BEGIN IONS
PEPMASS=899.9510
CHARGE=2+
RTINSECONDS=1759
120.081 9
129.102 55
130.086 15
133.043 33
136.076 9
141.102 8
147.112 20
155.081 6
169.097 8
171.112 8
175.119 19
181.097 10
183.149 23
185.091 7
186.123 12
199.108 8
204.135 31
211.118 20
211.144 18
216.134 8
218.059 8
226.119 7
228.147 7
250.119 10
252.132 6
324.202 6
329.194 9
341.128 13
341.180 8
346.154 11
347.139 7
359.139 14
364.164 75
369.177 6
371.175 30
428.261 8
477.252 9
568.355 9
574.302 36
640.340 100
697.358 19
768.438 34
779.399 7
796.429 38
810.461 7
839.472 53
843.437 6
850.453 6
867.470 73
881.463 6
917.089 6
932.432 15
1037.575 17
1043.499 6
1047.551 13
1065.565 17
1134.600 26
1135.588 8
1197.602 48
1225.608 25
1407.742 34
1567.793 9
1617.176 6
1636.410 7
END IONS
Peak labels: 147.112 is y1; 204.135 is y2; 364.164 is y3; 477.252 is y4; 574.302 is y5; 932.432 is y8; 228.147 is b2; 428.261 is b4; 640.340 is b6; 697.358 is b7; 796.429 is b8; 867.470 is b9; 1065.565 is b11; 1225.608 is b12; 129.102 is y1-H2O; 130.086 is y1-NH3; 186.123 is y2-H2O; 346.154 is y3-H2O; 347.139 is y3-NH3; 211.118 is b2-NH3; 324.202 is b3-NH3; 779.399 is b8-NH3; 1047.551 is b11-H2O; 768.438 is a8; 839.472 is a9; 1037.575 is a11; 1197.602 is a12; 141.102 is internal AP-CO; 169.097 is internal AP; 171.112 is internal VA; 181.097 is internal PT-H2O; 183.149 is internal PL-CO; 185.091 is internal SP; 199.108 is internal PT; 211.144 is internal PL; 218.059 is internal C[Carbamidomethyl]G; 341.128 is internal PTC[Carbamidomethyl]-H2O; 359.139 is internal PTC[Carbamidomethyl]; 369.177 is internal PDGV; 371.175 is internal C[Carbamidomethyl]PL; 133.043 is immonium C(cam)
Best candidate: ARLSPDGVAPTC[Carbamidomethyl]PLC[Carbamidomethyl]GK [99%]
PTMs: carbamidomethylation on C12 and carbamidomethylation on C15
Share of listed intensity explained: 81%
Bond coverage: 12 of 16
Measured neutral mass: 1797.887 Da
Order not fixed by the main ion series: A1-R2, L3-S4, P5-D6, P10-T11

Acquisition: Sample conditions: run type: standard. Fragmented using HCD. Sample: chemically synthesised peptides.